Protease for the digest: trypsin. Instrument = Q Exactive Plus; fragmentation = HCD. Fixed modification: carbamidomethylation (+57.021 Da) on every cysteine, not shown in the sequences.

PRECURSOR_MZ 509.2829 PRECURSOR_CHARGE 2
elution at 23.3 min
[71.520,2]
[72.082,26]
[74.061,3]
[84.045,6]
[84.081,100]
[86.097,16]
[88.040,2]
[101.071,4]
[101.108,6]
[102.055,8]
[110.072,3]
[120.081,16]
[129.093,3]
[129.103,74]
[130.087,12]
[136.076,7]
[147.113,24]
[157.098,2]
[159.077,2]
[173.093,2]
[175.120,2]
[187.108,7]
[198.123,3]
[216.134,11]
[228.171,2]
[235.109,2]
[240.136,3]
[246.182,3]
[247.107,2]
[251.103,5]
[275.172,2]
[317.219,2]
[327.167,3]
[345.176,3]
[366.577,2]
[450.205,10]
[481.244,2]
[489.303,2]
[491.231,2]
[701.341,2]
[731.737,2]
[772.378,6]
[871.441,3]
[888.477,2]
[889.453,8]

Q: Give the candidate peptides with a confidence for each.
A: KGDLDTAAVK
Assignment confidence: confident

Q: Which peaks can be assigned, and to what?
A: 84.081 imm K-NH3, 129.103 y1-H2O, 72.082 imm V, 147.113 y1, 86.097 imm L/I, 130.087 y1-NH3, 889.453 y9, 101.108 a1, 772.378 b8, 74.061 imm T, 246.182 y2, 871.441 b9, 489.303 y5, 317.219 y3, 701.341 b7, 228.171 y2-H2O, 88.040 imm D